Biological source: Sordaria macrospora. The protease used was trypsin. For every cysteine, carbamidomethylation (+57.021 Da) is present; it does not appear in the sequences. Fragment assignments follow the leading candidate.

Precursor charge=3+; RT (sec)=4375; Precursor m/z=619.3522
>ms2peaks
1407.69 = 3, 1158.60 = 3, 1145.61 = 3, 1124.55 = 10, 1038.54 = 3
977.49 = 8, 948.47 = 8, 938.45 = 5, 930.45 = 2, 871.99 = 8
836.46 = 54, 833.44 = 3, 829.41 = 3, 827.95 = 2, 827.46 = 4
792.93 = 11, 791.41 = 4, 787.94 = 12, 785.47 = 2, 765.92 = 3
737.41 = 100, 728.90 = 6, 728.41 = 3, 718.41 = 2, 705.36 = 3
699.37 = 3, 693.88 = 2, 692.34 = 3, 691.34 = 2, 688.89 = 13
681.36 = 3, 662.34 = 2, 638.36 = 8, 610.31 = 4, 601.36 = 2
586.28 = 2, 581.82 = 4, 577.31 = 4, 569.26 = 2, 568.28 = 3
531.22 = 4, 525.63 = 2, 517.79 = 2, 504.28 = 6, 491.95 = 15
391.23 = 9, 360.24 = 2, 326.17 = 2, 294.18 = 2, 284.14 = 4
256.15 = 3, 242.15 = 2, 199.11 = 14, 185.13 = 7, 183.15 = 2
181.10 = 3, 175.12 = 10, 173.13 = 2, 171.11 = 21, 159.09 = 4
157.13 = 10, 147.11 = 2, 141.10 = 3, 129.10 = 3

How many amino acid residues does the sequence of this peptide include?
16 residues.

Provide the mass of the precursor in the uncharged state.
With 1.00728 as the proton mass, (m/z − 1.00728) × 3 = 1855.035 Da.

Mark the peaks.
175.12 y1 +R, 517.79 y8 2+, 581.82 y9 2+ +Q, 638.36 y10 2+ +L, 688.89 y11 2+ +T, 737.41 y12 2+ +P, 787.94 y13 2+ +T, 525.63 y13 3+, 836.46 y14 2+ +P, 871.99 y15 2+ +A, 185.13 b2 +IA, 662.34 y5-NH3, 1145.61 y9-NH3, 728.41 y12-H2O 2+, 728.90 y12-NH3 2+, 827.46 y14-H2O 2+, 827.95 y14-NH3 2+, 157.13 a2, 171.11 int PT-CO, 181.10 int PT-H2O, 199.11 int PT

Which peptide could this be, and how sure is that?
1. IAPTPTLQEILNAYRR [0.99]
Probable second peptide in the scan: QLTQDLPIDDTLTLDR [z=3] - 242.15 b2, 504.28 y4, 586.28 b5, 699.37 b6, 833.44 y7, 948.47 y8, 1158.60 y10